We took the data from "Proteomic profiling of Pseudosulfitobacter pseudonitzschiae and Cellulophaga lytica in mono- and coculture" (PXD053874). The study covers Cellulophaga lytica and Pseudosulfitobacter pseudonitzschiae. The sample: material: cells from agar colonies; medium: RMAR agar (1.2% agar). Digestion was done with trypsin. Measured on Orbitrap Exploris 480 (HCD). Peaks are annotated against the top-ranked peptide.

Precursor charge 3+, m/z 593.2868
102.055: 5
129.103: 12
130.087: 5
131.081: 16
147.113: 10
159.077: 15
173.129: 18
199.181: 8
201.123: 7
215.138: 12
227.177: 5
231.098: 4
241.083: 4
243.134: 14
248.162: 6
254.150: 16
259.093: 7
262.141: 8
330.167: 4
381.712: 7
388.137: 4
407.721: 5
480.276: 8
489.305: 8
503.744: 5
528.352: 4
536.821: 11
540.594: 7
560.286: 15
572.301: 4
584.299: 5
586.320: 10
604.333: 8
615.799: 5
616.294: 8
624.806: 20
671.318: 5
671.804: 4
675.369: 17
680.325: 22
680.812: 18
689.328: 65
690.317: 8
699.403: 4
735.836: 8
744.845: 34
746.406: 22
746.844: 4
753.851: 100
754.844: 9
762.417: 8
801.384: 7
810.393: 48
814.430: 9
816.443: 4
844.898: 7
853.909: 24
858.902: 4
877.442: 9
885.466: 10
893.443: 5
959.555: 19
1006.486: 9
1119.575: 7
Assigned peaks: 147.11 (y1), 262.14 (y2), 762.42 (y6), 381.71 (y6++), 877.44 (y7), 1006.49 (y8), 503.74 (y8++), 1119.58 (y9), 560.29 (y9++), 624.81 (y10++), 689.33 (y11++), 753.85 (y12++), 810.39 (y13++), 540.59 (y13+++), 853.91 (y14++), 159.08 (b2), 129.10 (y1-H2O), 130.09 (y1-NH3), 615.80 (y10-H2O++), 616.29 (y10-NH3++), 680.33 (y11-H2O++), 680.81 (y11-NH3++), 744.85 (y12-H2O++), 801.38 (y13-H2O++), 844.90 (y14-H2O++), 254.15 (b3-H2O), 131.08 (a2), 173.13 (SL-CO internal), 201.12 (SL internal), 215.14 (LE-CO internal), 231.10 (EE-CO internal), 241.08 (EE-H2O internal), 243.13 (LE internal), 259.09 (EE internal), 330.17 (SLE internal), 388.14 (EEE internal), 102.06 (immonium E)
Putative IDs:
#1 ASLEEELEDSRKEDK	0.99
PTMs: none; Chemical formula: C72H120N20O32; Calculated monoisotopic mass: 1776.8378 Da; Bond coverage: 11 of 14; Protein's organism: Cellulophaga lytica; Neutral mass: 1776.839 Da